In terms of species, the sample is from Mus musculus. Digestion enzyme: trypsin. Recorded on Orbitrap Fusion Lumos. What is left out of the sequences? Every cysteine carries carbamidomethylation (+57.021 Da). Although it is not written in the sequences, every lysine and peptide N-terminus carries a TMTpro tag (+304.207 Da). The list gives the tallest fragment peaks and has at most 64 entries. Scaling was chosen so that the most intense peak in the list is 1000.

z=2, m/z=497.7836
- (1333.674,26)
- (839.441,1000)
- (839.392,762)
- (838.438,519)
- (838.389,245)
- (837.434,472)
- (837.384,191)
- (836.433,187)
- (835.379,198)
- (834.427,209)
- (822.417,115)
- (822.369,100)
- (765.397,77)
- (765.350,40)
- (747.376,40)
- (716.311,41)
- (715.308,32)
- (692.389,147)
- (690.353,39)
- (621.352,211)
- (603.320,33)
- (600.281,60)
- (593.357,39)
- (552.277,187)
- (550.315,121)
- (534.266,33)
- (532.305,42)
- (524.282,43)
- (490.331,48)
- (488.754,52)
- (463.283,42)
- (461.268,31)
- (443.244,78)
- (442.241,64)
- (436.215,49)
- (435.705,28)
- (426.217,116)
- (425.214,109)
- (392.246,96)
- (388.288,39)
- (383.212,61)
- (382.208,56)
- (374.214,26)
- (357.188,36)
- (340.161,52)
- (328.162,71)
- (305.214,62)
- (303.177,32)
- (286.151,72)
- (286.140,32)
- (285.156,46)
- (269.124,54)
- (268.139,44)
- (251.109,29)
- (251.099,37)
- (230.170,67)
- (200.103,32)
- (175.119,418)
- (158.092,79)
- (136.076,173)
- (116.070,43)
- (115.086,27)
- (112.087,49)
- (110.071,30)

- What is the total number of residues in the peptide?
  Length: 7 residues.

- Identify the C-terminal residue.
  R (arginine).

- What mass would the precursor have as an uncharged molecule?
  The m/z less the proton mass (1.00728), all multiplied by 2, is 993.553 Da.

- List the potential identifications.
  SASAAQR
Confidence in the match: 98%

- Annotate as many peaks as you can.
  - 175.119: y1
- 303.177: y2
- 374.214: y3
- 603.320: y6
- 392.246: b1
- 463.283: b2
- 550.315: b3
- 621.352: b4
- 692.389: b5
- 158.092: y1-17
- 286.151: y2-17
- 357.188: y3-17
- 532.305: b3-18
- 593.357: a4
- 112.087: immonium R-17
- 305.214: cleaved tag

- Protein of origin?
  Talin-2 (Tln2, Q71LX4), residues 2274 to 2280.

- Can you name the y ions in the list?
  y1, y2, y3 and y6.

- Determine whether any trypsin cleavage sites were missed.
  Missed cleavages: none.